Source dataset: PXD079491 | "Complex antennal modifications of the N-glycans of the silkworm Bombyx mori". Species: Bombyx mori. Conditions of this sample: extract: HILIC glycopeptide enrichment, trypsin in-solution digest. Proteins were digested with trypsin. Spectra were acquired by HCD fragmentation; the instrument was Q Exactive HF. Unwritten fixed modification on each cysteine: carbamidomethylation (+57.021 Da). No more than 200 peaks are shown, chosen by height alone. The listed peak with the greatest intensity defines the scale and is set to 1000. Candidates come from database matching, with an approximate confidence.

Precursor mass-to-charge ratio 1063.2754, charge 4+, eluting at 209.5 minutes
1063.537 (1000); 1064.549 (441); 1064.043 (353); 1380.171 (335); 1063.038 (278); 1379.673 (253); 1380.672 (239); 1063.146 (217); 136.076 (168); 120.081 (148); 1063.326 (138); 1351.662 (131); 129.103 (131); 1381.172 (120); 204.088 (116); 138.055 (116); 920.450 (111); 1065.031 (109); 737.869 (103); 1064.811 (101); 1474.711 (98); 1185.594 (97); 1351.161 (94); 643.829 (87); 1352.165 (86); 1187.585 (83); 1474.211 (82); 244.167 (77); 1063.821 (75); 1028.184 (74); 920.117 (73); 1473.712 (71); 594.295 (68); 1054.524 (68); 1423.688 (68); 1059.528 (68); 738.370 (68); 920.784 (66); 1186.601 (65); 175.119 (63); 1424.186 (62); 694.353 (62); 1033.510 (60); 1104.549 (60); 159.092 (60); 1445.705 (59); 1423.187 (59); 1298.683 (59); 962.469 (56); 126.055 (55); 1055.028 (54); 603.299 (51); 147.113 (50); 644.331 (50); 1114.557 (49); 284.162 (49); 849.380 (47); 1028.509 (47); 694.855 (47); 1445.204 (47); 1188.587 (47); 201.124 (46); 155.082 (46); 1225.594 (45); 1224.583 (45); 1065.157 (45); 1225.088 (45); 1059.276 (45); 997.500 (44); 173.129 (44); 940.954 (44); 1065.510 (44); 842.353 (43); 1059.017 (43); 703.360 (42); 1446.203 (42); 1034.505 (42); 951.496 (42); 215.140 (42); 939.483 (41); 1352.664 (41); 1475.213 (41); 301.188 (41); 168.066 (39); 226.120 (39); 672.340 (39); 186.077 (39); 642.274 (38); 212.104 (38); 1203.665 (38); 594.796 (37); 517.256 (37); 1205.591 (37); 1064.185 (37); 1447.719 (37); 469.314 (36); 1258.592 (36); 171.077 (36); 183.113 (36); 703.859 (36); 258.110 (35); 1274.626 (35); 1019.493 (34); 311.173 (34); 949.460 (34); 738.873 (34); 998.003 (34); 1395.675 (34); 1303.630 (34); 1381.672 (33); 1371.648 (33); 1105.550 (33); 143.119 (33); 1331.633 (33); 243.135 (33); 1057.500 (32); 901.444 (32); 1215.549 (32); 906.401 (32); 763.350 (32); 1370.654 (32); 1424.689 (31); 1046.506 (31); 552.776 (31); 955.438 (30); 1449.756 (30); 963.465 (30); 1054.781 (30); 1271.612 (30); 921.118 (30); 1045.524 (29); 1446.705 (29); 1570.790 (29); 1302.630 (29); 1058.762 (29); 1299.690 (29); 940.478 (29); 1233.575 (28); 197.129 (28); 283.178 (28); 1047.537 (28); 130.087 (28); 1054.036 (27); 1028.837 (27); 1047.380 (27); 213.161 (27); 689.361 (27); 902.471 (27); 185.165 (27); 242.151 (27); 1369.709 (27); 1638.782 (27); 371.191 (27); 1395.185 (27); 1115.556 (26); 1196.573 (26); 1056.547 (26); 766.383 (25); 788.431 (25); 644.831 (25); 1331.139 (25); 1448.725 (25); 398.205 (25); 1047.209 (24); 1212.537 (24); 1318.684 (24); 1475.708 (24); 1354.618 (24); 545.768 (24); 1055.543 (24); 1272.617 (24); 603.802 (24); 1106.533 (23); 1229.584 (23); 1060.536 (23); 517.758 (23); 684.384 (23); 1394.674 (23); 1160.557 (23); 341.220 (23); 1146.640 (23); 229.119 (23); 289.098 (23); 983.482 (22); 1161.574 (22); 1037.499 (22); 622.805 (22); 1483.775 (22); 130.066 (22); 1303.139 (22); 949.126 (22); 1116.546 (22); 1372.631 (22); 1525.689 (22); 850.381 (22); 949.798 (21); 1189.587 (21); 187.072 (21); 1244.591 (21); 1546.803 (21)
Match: none found
Observed mass: 4249.072 Da